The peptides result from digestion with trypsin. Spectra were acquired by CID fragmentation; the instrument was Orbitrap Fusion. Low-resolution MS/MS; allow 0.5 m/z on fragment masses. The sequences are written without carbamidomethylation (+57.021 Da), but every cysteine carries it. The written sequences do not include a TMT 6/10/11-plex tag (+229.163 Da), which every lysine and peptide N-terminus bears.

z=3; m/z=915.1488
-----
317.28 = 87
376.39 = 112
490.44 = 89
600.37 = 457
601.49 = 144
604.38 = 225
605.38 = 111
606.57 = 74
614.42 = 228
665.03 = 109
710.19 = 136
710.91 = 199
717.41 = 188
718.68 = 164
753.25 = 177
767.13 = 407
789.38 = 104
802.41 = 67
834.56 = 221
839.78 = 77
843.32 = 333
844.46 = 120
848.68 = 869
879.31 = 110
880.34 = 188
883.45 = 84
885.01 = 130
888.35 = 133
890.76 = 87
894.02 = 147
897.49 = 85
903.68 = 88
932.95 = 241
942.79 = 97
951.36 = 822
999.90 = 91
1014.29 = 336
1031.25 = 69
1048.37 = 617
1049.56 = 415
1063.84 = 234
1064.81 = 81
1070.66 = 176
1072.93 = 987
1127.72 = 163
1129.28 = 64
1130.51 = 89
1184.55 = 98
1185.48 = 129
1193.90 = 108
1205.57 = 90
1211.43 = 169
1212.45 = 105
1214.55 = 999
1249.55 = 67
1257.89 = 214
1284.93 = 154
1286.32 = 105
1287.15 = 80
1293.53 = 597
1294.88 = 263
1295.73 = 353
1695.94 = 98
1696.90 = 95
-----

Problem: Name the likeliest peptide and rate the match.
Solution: SPADQDRFICIYPAYLNNK (99%)

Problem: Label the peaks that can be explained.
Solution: 376.39 -> y(1), 490.44 -> y(2), 604.38 -> y(3), 717.41 -> y(4), 880.34 -> y(5), 951.36 -> y(6), 1048.37 -> y(7), 1211.43 -> y(8), 1072.93 -> y(15)²⁺, 1130.51 -> y(16)²⁺, 1214.55 -> y(18)²⁺, 317.28 -> b(1), 600.37 -> b(4), 843.32 -> b(6), 767.13 -> b(11)²⁺, 848.68 -> b(12)²⁺, 932.95 -> b(14)²⁺, 1014.29 -> b(15)²⁺, 1070.66 -> b(16)²⁺, 1127.72 -> b(17)²⁺, 1184.55 -> b(18)²⁺, 1129.28 -> b(8)-NH3, 710.19 -> b(10)²⁺ or b(5)-H2O, 888.35 -> b(13)-NH3²⁺ or b(13)-H2O²⁺, 601.49 -> b(4) M+1, 605.38 -> y(3) M+1, 844.46 -> b(6) M+1, 1049.56 -> y(7) M+1, 1212.45 -> y(8) M+1

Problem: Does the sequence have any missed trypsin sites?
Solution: Uncut after R7; total 1.

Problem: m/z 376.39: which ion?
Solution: m/z 376.39: y(1), the last residue (K), charge 1+.

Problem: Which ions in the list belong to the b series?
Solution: b1, b4, b6, b11, b12, b14, b15, b16, b17 and b18.